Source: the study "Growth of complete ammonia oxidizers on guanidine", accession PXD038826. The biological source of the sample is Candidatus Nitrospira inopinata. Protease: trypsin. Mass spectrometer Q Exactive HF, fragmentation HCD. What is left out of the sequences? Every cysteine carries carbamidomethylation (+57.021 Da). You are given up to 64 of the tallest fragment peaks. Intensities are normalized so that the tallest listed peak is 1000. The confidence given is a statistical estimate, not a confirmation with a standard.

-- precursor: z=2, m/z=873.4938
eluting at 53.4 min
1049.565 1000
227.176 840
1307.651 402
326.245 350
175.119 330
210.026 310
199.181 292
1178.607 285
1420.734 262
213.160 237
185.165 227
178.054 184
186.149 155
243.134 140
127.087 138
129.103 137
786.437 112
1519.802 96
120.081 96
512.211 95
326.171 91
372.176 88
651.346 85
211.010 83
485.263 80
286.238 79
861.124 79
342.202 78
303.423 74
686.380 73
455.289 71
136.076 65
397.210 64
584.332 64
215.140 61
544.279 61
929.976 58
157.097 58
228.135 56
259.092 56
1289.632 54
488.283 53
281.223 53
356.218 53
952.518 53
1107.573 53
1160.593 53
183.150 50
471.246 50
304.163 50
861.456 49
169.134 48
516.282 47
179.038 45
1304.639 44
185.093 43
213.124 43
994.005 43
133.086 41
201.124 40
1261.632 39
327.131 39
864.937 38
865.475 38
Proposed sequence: ILVIEEPSTLYAIER (99%)
Chemical formula: C80H132N18O25
Calculated monoisotopic mass: 1744.9611 Da
Mass error: +6.8 ppm
Bonds covered: 11 of 14
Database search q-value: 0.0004
Species: Candidatus Nitrospira
Precursor neutral mass: 1744.973 Da
Peak assignments:
  1049.565 y9
  227.176 b2
  1307.651 y11
  326.245 b3
  175.119 y1
  199.181 a2
  1178.607 y10
  1420.734 y12
  213.160 internal LV
  185.165 internal LV-CO
  243.134 internal IE
  1519.802 y13
  372.176 internal IEE
  651.346 y5
  342.202 internal VIE
  455.289 internal LVIE
  136.076 Imm-Y
  215.140 internal TL
  157.097 internal PS-CO
  259.092 internal EE
  1289.632 y11-H2O
  488.283 y4
  952.518 y8
  1160.593 y10-H2O
  471.246 internal VIEE
  304.163 y2
  516.282 y9-H2O(2+)
  185.093 internal PS
  865.475 y7